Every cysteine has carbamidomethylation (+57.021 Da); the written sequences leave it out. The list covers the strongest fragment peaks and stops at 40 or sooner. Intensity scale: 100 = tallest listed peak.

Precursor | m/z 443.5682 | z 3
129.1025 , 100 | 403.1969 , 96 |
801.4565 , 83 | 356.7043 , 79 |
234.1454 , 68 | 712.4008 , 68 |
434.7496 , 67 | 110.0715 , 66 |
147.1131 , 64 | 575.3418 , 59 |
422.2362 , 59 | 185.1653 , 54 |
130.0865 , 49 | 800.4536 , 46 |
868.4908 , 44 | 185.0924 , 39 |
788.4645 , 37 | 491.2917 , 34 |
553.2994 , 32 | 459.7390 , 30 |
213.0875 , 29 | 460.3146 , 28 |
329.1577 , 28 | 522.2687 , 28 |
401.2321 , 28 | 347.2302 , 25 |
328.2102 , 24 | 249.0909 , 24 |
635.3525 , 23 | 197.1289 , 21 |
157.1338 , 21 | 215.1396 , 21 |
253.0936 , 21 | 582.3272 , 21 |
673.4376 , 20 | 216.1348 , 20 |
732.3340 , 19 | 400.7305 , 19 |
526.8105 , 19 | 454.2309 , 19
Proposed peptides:
  M[Oxidation]EALGVHDILSK (confident)
Modifications: oxidation on M1
Chemical formula: C57H97N15O19S
Theoretical neutral mass: 1327.6806 Da
Mass error: +1.6 ppm
Bonds covered: 9 of 11
Precursor neutral mass: 1327.683 Da
Residues whose order the peaks leave open: M1-E2, G5-V6
Matched peaks: 147.1131 -> y1 +K | 234.1454 -> y2 +S | 347.2302 -> y3 +L | 460.3146 -> y4 +I | 575.3418 -> y5 +D | 712.4008 -> y6 +H | 356.7043 -> y6++ | 868.4908 -> y8 +GV | 434.7496 -> y8++ | 491.2917 -> y9++ +L | 526.8105 -> y10++ +A | 129.1025 -> y1-H2O | 130.0865 -> y1-NH3 | 216.1348 -> y2-H2O | 582.3272 -> y11-H2O++ | 213.0875 -> b2-CH4SO | 454.2309 -> b5-CH4SO | 553.2994 -> b6-CH4SO | 249.0909 -> a2 | 422.2362 -> p-CH4SO+++ | 253.0936 -> int(HD) | 110.0715 -> imm H

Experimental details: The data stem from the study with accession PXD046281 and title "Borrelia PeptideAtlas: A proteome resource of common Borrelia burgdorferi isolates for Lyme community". Sample from Borreliella burgdorferi. Sample details: run type: fraction series; strain: B31-5A4; extract: total proteome, high pH reversed-phase fractionation; fraction: fraction 3.